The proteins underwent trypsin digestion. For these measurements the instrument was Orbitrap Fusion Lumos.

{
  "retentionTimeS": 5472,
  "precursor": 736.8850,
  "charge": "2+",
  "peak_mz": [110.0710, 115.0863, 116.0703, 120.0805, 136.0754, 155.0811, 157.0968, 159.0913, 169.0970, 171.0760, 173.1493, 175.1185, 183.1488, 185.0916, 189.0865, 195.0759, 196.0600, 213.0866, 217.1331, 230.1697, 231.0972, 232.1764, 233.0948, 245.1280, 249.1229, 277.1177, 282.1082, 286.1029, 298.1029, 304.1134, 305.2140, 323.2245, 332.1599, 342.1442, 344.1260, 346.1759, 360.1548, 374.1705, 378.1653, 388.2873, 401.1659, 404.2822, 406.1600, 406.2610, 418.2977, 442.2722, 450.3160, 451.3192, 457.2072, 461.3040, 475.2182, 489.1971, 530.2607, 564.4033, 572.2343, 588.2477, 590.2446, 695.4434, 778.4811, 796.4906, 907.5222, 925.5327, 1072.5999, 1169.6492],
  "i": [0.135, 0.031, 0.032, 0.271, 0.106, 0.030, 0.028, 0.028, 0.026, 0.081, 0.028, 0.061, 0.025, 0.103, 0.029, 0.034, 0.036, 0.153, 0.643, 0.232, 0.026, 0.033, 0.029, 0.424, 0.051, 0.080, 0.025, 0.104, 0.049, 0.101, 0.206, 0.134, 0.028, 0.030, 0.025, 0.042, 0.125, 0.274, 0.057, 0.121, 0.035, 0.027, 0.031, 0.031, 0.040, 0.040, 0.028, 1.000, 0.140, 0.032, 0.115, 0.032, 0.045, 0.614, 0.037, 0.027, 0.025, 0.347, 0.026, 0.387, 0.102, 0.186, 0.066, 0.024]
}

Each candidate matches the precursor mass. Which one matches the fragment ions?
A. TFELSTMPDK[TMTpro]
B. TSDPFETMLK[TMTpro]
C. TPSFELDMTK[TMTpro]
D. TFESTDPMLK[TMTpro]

Candidate B: TSDPFETMLK[TMTpro].

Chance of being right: 0.99
Peak identities: 120.0805: imm. F, 171.0760: b2-H2O, 185.0916: internal DP-CO, 189.0865: b2, 213.0866: internal DP, 217.1331: internal PF-CO, 231.0972: internal ET, 233.0948: internal TM, 245.1280: internal PF, 249.1229: internal FE-CO, 277.1177: internal FE, 286.1029: b3-H2O, 304.1134: b3, 305.2140: cleaved tag, 346.1759: internal TML, 360.1548: internal DPF, 374.1705: internal PFE, 378.1653: internal FET, 401.1659: b4, 451.3192: y1, 475.2182: internal PFET, 489.1971: internal DPFE, 564.4033: y2, 695.4434: y3, 778.4811: y4-H2O, 796.4906: y4, 907.5222: y5-H2O, 925.5327: y5, 1072.5999: y6, 1169.6492: y7